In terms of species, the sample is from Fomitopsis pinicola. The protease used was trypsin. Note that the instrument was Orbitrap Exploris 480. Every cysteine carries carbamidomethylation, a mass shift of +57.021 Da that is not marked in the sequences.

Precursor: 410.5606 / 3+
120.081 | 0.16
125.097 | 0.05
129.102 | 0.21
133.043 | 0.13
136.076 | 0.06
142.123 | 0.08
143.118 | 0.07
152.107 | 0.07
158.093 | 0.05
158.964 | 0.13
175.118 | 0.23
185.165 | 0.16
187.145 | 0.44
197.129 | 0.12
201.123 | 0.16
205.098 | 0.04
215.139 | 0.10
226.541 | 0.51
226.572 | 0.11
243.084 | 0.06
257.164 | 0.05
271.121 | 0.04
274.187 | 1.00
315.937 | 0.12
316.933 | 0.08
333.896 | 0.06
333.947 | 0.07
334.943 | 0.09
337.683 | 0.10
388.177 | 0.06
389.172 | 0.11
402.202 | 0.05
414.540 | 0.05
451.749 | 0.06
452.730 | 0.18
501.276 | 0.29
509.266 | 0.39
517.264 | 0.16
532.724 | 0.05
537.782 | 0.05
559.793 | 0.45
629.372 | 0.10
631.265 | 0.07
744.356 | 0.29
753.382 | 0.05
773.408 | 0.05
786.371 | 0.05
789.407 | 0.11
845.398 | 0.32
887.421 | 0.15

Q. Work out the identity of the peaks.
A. 175.118 = y_1, 501.276 = y_4, 629.372 = y_5, 789.407 = y_6, 451.749 = y_7++, 509.266 = y_8++, 158.093 = y_1-NH3, 185.165 = a_2, 133.043 = immonium C(cam)

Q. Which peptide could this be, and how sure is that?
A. VIDLCKPTQR
Conf.: 99%

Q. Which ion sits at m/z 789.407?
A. The peak at m/z 789.407 belongs to y_6, i.e. the last 6 residues (CKPTQR), charge 1+.

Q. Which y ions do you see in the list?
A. y1, y4, y5, y6, y7 and y8.